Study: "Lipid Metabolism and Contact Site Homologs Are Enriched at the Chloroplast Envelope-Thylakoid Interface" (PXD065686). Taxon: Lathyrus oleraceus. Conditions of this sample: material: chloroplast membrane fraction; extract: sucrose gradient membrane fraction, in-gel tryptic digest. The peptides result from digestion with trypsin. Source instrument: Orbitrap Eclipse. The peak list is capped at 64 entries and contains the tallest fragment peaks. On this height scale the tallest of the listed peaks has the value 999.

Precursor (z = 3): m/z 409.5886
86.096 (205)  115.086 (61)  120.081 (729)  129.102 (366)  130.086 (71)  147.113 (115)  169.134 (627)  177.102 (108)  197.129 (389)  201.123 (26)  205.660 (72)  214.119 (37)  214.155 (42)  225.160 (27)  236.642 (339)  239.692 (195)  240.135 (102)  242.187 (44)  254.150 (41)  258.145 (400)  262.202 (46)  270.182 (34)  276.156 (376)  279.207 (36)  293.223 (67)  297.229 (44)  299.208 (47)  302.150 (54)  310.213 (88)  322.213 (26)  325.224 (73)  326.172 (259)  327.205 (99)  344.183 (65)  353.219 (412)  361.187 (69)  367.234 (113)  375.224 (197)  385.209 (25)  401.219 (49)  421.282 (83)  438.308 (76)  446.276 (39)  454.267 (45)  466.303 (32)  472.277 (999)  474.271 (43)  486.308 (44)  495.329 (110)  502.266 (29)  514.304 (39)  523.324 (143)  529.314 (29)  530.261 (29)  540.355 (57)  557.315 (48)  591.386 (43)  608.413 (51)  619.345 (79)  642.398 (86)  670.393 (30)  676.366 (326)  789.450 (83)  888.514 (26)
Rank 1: IKPVIGFPVEK (secure, 99%)
Molecular formula: C60H99N13O14
Mass error: +0.4 ppm
Share of listed intensity explained: 74%
Bonds covered: 9 of 10
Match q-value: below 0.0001
Source protein: NADP-dependent oxidoreductase domain-containing protein (KIW84_055380, A0A9D4X078)
Protein's organism: Pisum sativum
Order not shown by the fragments: I1-K2
Peak identities: 86.096 -> imm L/I; 120.081 -> imm F; 129.102 -> y1-H2O; 130.086 -> y1-NH3; 147.113 -> y1; 169.134 -> int. PV-CO; 197.129 -> int. PV; 225.160 -> b2-NH3; 236.642 -> y4++; 242.187 -> b2; 258.145 -> y2-H2O; 270.182 -> int. VIG; 276.156 -> y2; 302.150 -> int. GFP; 310.213 -> int. PVI; 322.213 -> b3-NH3; 325.224 -> int. KPV; 326.172 -> int. PVE; 367.234 -> int. PVIG; 375.224 -> y3; 401.219 -> int. GFPV; 421.282 -> b4-NH3; 438.308 -> b4; 454.267 -> y4-H2O; 472.277 -> y4; 514.304 -> int. PVIGF; 591.386 -> b6-NH3; 608.413 -> b6; 619.345 -> y5; 676.366 -> y6; 789.450 -> y7; 888.514 -> y8